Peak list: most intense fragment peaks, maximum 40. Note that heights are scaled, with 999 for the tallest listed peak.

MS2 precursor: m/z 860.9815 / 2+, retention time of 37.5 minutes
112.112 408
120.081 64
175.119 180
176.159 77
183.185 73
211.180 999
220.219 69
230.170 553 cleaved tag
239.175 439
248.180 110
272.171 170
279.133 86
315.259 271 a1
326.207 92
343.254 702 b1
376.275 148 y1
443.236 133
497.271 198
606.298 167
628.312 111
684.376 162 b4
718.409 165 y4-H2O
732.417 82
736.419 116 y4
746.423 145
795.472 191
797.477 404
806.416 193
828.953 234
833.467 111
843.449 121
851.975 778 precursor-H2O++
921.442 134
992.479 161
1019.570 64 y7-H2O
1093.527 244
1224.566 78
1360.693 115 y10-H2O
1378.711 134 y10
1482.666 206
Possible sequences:
1. [TMT6plex]-LPEDTSIW[Oxidation]GTK[TMT6plex] (confidence 40%)
2. another sequence or form (confidence 60%)

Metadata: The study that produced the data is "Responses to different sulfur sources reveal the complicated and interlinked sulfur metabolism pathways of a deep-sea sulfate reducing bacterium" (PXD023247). organism=Oceanidesulfovibrio marinus. Experimental condition: run type: fraction series; strain: CS1; material: cells. Digestion enzyme: trypsin. Data were collected with HCD fragmentation on Q Exactive Plus.